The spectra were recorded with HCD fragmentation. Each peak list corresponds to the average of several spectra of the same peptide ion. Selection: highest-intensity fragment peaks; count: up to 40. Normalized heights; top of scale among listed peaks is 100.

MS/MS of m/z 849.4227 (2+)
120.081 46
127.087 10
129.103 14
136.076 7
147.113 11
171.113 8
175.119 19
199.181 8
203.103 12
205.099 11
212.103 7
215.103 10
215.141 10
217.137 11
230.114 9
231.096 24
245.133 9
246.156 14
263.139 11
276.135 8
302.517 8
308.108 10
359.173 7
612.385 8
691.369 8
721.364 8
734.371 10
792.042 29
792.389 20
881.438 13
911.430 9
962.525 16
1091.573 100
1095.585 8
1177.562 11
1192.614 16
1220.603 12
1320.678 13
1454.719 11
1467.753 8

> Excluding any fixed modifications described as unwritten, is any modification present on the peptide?
No reportable modification.

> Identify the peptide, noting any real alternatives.
TEFGATPLFTTDELR - secure

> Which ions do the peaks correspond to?
1091.573 = y9, 120.081 = F immonium, 231.096 = b2, 175.119 = y1, 1192.614 = y10, 1320.678 = y12, 881.438 = y7, 203.103 = a2, 205.099 = internal-FG, 734.371 = y6, 230.114 = internal-GAT, 276.135 = internal-FGA, 1467.753 = y13, 212.103 = internal-GAT-H2O